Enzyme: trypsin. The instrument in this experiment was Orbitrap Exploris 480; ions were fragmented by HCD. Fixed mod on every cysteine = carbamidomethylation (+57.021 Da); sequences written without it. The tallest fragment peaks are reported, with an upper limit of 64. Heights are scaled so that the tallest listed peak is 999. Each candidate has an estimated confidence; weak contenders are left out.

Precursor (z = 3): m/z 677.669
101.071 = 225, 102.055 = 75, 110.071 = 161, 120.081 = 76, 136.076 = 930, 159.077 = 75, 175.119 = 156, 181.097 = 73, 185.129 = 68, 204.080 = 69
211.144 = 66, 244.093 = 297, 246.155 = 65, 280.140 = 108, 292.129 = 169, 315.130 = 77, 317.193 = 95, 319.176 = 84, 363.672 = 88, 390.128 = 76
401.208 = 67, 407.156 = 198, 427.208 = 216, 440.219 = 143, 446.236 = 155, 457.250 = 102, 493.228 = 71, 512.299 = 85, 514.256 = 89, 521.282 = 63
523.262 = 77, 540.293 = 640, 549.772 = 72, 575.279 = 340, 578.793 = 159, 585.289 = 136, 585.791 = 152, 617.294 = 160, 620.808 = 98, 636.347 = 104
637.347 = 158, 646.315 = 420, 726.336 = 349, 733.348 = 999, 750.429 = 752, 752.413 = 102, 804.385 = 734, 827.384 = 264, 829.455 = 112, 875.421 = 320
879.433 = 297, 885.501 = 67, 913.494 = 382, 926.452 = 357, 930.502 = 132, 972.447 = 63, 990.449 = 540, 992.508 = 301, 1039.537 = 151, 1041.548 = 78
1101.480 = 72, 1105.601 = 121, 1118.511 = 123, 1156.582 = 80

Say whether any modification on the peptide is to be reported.
No, none.

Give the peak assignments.
175.119 y1 +R | 246.155 y2 +A | 317.193 y3 +A | 446.236 y4 +E | 575.279 y5 +E | 646.315 y6 +A | 733.348 y7 +S | 804.385 y8 +A | 875.421 y9 +A | 990.449 y10 +D | 1118.511 y11 +Q | 280.140 b3 +AAH | 427.208 b4 +F | 540.293 b5 +L | 637.347 b6 +P | 319.176 b6(2+) | 750.429 b7 +L | 913.494 b8 +Y | 457.250 b8(2+) | 1041.548 b9 +Q | 521.282 b9(2+) | 1156.582 b10 +D | 578.793 b10(2+) | 972.447 y10-18 | 1101.480 y11-17 | 512.299 a5 | 885.501 a8 | 159.077 internal AS | 211.144 internal LP | 244.093 internal QD | 292.129 internal YQ | 315.130 internal QDA | 407.156 internal YQD | 617.294 internal PLYQD | 101.071 Imm-Q | 102.055 Imm-E | 110.071 Imm-H | 120.081 Imm-F | 136.076 Imm-Y

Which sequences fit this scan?
  AAHFLPLYQDAASAEEAAR (prob. 99%)
Probable co-eluting peptide: HSLGQLNELIVTPDMHAR (3+, m/z 677.69): 514.256 y4 | 523.262 b5 | 636.347 b6 | 726.336 y6 | 827.384 y7 | 879.433 b8 | 926.452 y8 | 1039.537 y9 | 1105.601 b10